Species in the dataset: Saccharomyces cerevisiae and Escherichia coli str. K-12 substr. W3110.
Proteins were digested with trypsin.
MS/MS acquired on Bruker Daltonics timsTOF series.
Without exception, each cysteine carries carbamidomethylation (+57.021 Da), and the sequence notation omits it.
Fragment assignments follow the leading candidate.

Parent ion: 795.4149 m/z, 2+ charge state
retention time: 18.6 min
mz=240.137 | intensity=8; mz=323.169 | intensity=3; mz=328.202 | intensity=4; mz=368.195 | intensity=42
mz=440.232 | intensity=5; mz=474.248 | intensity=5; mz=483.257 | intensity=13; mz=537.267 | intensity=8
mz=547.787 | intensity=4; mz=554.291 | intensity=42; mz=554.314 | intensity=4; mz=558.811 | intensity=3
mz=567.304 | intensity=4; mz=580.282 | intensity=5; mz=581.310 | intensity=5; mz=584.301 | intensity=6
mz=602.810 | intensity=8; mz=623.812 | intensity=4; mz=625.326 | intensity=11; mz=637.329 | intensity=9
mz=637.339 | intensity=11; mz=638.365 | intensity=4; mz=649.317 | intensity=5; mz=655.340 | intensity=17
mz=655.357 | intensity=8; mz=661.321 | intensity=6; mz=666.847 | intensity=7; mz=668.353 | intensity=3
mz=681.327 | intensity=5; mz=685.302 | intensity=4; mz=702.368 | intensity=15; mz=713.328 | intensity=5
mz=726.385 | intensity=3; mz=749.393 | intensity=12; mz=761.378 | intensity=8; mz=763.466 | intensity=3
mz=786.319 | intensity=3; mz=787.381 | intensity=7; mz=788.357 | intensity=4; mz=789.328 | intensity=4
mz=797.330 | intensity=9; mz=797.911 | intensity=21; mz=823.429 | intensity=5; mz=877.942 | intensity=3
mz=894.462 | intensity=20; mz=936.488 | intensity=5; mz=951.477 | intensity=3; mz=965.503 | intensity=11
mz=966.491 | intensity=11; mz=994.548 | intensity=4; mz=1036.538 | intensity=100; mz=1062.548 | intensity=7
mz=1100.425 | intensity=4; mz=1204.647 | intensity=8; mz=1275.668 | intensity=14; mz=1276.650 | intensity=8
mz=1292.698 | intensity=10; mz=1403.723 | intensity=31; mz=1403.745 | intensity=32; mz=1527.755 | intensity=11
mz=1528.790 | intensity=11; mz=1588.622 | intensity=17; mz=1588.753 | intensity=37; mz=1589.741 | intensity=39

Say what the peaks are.
y6 = 554.291, y7 +A = 625.326, b3 +APA = 240.137, b6 +KES = 584.301, b7 +A = 655.340, b9 +PA = 823.429, b10 +A = 894.462, b11 +A = 965.503, b11^2 = 483.257, b12 +A = 1036.538, b13^2 +P = 567.304, b14 +A = 1204.647, b14^2 = 602.810, b15 +A = 1275.668, b16 +Q = 1403.723, b16^2 = 702.368, y6-17 = 537.267, y15-18^2 = 666.847, b7-18 = 637.329, b11-18^2 = 474.248

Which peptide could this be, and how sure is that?
1) APAKESAPAAAAPAAQPA - almost certain, 99%

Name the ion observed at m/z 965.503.
The ion b11 accounts for m/z 965.503: the first 11 residues (APAKESAPAAA), charge 1+.